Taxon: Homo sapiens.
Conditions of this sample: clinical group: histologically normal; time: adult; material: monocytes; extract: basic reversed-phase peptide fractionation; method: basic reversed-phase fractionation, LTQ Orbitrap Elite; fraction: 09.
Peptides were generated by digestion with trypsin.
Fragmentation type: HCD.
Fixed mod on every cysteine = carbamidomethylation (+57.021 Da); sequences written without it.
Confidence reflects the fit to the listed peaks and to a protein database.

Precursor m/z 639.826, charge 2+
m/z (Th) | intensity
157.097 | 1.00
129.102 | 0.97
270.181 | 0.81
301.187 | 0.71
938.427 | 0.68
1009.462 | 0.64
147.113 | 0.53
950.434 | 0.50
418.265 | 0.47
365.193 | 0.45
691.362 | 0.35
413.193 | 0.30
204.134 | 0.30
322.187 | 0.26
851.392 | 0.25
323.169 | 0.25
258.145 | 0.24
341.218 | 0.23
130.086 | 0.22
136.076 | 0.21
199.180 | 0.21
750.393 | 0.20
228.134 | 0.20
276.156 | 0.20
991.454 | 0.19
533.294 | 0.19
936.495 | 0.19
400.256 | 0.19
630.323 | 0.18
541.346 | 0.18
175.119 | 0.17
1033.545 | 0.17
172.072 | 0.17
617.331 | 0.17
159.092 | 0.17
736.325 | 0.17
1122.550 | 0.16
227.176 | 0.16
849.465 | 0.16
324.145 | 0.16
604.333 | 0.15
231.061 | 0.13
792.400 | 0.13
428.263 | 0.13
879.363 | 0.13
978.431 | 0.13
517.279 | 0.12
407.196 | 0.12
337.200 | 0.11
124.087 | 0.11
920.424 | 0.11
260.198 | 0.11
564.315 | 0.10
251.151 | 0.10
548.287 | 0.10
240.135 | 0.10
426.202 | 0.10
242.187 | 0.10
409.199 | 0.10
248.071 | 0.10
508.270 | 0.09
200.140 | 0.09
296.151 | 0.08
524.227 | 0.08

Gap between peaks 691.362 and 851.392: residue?
The observed gap, 160.030, agrees with the residue mass of cysteine (C) with carbamidomethylation, 160.031.

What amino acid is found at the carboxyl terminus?
K = lysine.

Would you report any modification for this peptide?
Yes. Mods: carbamylation on the N-terminus.

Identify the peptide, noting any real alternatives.
(+43.01)-LLASCSADGTLK
How sure: 90%

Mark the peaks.
147.113 is y_1 | 260.198 is y_2 | 418.265 is y_4 | 533.294 is y_5 | 604.333 is y_6 | 691.362 is y_7 | 851.392 is y_8 | 426.202 is y_8^2 | 938.427 is y_9 | 1009.462 is y_10 | 1122.550 is y_11 | 157.097 is b_1 | 270.181 is b_2 | 341.218 is b_3 | 130.086 is y_1-17 | 400.256 is y_4-18 | 920.424 is y_9-18 | 991.454 is y_10-18 | 129.102 is a_1 | 242.187 is a_2 | 248.071 is int(SC)

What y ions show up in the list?
y1, y2, y4, y5, y6, y7, y8, y9, y10 and y11.